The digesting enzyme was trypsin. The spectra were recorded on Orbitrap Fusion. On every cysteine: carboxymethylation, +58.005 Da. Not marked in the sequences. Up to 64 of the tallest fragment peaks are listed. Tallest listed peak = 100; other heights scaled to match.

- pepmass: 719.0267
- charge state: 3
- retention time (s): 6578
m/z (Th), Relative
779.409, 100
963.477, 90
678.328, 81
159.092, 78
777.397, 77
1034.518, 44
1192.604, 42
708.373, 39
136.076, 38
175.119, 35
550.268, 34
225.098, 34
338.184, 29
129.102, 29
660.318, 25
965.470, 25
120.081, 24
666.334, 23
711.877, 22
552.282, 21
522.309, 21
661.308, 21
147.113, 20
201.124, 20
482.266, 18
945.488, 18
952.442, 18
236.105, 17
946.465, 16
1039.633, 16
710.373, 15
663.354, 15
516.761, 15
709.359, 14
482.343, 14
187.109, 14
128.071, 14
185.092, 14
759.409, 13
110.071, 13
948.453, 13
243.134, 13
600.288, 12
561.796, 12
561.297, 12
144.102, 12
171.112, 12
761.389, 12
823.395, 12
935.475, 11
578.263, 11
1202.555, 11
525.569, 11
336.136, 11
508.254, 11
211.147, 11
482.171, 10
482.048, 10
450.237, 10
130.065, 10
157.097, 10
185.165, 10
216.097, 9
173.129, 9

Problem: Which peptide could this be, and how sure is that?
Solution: SHLLAADAPSSAAWVQTLCR
Assignment confidence: firm, 99%
Next best: none

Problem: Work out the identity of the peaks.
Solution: imm H 110.07, PS-CO internal 157.10, imm W 159.09, y1 175.12, PS internal 185.09, b2 225.10, y2 336.14, b3 338.18, b11-H2O²⁺ 516.76, b5 522.31, y4 550.27, b12-H2O²⁺ 552.28, y5-H2O 660.32, y5-NH3 661.31, y5 678.33, b7 708.37, y6 777.40, b8 779.41, b10-H2O 945.49, y8 1034.52, b13 1192.60

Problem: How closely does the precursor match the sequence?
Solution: The theoretical value, m/z 719.0249, yields a relative error of +2.5 ppm.

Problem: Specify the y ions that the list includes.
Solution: y1, y2, y4, y5, y6 and y8.

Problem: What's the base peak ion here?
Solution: The identity of the m/z 779.409 peak is b8: the first 8 residues (SHLLAADA), charge 1+.